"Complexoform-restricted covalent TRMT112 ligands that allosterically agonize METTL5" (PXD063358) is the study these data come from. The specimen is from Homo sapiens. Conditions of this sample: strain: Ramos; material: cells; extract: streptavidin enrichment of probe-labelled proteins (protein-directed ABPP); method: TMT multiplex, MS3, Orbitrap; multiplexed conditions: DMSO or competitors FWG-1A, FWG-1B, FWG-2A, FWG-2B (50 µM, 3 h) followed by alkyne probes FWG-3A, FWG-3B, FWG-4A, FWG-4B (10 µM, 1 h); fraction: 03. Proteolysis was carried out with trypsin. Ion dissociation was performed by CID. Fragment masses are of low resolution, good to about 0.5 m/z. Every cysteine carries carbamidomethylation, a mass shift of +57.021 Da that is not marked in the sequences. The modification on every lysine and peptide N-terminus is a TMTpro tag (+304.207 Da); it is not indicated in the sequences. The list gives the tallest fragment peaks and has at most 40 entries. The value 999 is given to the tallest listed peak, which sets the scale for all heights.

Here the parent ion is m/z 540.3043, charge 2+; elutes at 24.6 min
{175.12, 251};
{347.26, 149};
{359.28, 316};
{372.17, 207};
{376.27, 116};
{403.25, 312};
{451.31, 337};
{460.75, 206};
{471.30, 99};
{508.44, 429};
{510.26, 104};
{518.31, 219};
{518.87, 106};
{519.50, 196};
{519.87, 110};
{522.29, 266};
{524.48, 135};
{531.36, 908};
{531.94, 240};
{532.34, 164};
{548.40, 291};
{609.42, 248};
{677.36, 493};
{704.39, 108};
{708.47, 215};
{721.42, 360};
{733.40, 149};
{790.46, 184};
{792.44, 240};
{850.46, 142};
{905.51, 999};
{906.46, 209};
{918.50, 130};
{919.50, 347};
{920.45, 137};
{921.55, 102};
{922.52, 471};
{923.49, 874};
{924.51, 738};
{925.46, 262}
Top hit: AATELDR
Reliability: 98%
Chemical formula: C39[13C]7H79N11[15N]2O16
Intensity explained: 33%
Bonds covered: 5 of 6
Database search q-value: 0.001
Observed mass: 1078.594 Da
Annotation: [(175.12, "y1"), (376.27, "b1"), (403.25, "y3"), (531.36, "prec-H2O++"), (548.40, "b3"), (677.36, "b4"), (704.39, "y6"), (790.46, "b5"), (905.51, "b6"), (906.46, "b6 isotope")]